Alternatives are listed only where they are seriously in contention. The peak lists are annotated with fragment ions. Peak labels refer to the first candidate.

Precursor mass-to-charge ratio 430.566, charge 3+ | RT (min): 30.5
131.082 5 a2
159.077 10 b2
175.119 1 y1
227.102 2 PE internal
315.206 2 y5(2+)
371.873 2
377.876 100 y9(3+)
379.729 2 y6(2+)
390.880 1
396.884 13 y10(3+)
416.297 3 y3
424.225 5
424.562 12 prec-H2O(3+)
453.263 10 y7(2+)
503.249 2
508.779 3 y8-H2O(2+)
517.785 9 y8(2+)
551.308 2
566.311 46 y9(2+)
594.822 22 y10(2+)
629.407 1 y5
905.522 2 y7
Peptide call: TGPEFENVIKR
Confidence in the match: 0.99
Could also be: none
Modified residues: none; Elemental formula: C57H92N16O18; Monoisotopic mass: 1288.6776 Da; Backbone bonds with an ion: 8 of 10; Precursor neutral mass: 1288.676 Da; Residues whose order the peaks leave open: N7-V8, I9-K10

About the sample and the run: Recorded for this sample: run type: standard. Fragmentation type: HCD. The peptides are synthetic standards.